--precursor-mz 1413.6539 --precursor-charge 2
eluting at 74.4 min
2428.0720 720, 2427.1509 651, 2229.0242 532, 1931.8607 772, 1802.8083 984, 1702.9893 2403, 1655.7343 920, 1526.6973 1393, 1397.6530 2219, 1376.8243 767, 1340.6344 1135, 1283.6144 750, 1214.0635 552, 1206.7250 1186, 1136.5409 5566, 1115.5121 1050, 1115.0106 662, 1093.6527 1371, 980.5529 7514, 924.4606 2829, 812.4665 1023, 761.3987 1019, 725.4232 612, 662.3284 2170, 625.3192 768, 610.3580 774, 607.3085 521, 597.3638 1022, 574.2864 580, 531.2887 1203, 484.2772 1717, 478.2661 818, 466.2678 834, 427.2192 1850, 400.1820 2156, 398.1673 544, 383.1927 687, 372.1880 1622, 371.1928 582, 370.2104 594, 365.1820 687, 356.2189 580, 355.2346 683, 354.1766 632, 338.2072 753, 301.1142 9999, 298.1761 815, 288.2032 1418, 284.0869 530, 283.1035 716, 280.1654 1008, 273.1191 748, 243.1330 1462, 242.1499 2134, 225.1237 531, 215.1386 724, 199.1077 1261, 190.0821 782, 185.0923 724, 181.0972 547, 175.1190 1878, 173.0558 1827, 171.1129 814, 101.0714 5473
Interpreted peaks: b(3)+ 301.11; y(9)+ 1136.54; imm Q 101.07; y(7)+ 924.46; y(12)+ 1397.65; y(5)+ 662.33; b(4)+ 400.18; y(1)+ 175.12; internal PSIE 427.22; b(2)+ 173.06; a(4)+ 372.19; internal IE 243.13; y(2)+ 288.20; y(13)+ 1526.70; internal PT 199.11; y(4)+ 531.29; y(11)+ 1340.63; y(19)++ isotope 1115.51; y(6)+ 761.40; internal VPT-H2O 280.17; y(15)+ 1802.81; y(14)+ 1655.73; internal VPT 298.18; internal PT-CO 171.11; y(16)+ 1931.86; internal PTPSIE 625.32; y(10)+ 1283.61; a(3)+ 273.12; internal PS 185.09; internal IE-CO 215.14; b(3)-H2O+ 283.10; internal PTPS 383.19; y(19)++ 1115.01; internal PSIEF 574.29; y(21)++ 1214.06; internal PT-H2O 181.10; y(19)+ 2229.02; internal IE-H2O 225.12; b(3)-NH3+ 284.09
Hits:
* GDQVPTPSIEFEEGGFPDYVMNEIR (confidence 0.99)
Error: +2.8 ppm | Intensity explained: 67% | Species: Drosophila melanogaster | Residues whose order the peaks leave open: G1-D2, P5-T6, P7-I9, P17-D18, N22-E23

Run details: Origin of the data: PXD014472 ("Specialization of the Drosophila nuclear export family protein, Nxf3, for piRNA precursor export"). The analysed material came from Drosophila melanogaster. The study asks how piRNA precursors from dual-strand clusters in Drosophila ovaries are exported from the nucleus, and identifies Bootlegger and Nxf3 as required factors. Nxf3 was immunoprecipitated from wild-type ovaries and its co-purifying proteins were identified by mass spectrometry. Enzymatic digestion was performed using trypsin. Precursors were fragmented using HCD; instrument: Q Exactive HF.